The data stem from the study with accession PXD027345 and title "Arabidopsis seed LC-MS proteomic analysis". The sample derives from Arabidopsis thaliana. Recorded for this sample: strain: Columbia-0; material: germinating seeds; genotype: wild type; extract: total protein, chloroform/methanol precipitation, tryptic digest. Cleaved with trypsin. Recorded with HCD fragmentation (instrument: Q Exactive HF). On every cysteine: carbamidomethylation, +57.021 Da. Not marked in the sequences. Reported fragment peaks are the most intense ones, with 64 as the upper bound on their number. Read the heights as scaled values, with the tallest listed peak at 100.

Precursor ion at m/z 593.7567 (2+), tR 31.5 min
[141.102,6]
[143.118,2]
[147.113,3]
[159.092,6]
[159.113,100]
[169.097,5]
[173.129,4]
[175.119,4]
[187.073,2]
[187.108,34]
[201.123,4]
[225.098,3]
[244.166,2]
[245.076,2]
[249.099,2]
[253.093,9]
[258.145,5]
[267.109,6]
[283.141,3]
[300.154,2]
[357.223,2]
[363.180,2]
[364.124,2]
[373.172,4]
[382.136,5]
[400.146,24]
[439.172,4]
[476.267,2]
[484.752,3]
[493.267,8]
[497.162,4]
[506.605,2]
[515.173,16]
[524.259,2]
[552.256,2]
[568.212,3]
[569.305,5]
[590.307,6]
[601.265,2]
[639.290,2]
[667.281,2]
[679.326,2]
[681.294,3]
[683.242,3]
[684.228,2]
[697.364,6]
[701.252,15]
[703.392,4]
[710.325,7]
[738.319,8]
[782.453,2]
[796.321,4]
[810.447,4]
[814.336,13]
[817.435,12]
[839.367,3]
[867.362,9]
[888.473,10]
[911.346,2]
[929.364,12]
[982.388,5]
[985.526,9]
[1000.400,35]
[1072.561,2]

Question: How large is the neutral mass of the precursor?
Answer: The m/z less the proton mass (1.00728), all multiplied by 2, is 1185.499 Da.

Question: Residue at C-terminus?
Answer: Aspartate, i.e. D.

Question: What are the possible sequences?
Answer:
1. SVADLWDHED: confident

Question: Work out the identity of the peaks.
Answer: 159.092 (W immonium), 159.113 (a2+), 169.097 (b2-H2O+), 187.073 (int AD), 187.108 (b2+), 225.098 (int DH-CO), 245.076 (y2-H2O+), 249.099 (int HE-H2O), 253.093 (int DH), 258.145 (b3+), 267.109 (int HE), 300.154 (int ADL), 373.172 (b4+), 382.136 (y3-H2O+), 400.146 (y3+), 439.172 (int WDH), 497.162 (y4-H2O+), 515.173 (y4+), 552.256 (int LWDH), 568.212 (int WDHE), 683.242 (y5-H2O+), 701.252 (y5+), 796.321 (y6-H2O+), 814.336 (y6+), 911.346 (y7-H2O+), 929.364 (y7+), 982.388 (y8-H2O+), 1000.400 (y8+)
Apparently also in the isolation window: ISPANLNLGMR, charge 2, m/z 593.33; its peaks: 175.119 (y1+), 201.123 (b2+), 363.180 (y3+), 476.267 (y4+), 590.307 (y5+), 703.392 (y6+), 817.435 (y7+), 888.473 (y8+), 985.526 (y9+), 1072.561 (y10+)